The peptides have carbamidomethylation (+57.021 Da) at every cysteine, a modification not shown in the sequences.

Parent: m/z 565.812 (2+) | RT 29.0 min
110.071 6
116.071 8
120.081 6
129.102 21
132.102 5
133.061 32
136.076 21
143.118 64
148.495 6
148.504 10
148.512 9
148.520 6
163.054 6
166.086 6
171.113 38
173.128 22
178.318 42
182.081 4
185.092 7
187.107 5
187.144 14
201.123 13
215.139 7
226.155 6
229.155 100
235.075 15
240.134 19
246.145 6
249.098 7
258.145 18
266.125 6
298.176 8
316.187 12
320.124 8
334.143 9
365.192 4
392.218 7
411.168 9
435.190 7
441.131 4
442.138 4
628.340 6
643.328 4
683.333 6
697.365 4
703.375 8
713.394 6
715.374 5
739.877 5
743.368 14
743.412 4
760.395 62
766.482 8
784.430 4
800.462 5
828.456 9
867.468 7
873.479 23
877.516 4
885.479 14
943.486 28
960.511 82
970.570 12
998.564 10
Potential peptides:
#1 AVSLGERATIN, 0.99
PTMs: none
Formula: C47H83N15O17
Monoisotopic mass: 1129.6091 Da
Explained intensity: 54%
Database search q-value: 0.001
Protein's organism: Homo sapiens
Precursor neutral mass: 1129.609 Da
Cleavage: one end was not made by the enzyme
Order not fixed by the main ion series: A1-V2, E6-R7
Explained peaks: 133.061 [y1] | 143.118 [a2] | 171.113 [b2] | 173.128 [int. SL-CO] | 187.107 [int. VS] | 187.144 [int. TI-CO] | 201.123 [int. SL] | 215.139 [int. TI] | 240.134 [b3-H2O] | 246.145 [y2] | 258.145 [b3] | 703.375 [y6] | 713.394 [b7] | 743.368 [y7-NH3] | 760.395 [y7] | 784.430 [b8] | 867.468 [b9-H2O] | 873.479 [y8] | 885.479 [b9] | 943.486 [y9-NH3] | 960.511 [y9] | 970.570 [a10] | 998.564 [b10]

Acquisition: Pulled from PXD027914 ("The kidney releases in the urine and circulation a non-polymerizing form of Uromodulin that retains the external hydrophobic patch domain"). Sample species: Homo sapiens. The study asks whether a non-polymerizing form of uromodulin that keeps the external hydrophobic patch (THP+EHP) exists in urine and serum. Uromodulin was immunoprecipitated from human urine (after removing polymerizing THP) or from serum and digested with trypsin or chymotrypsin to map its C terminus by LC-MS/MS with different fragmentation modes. Recorded for this sample: method: Orbitrap Fusion Lumos, chymotrypsin digest, EThcD. Protease: chymotrypsin. The technique used to fragment the peptides was HCD.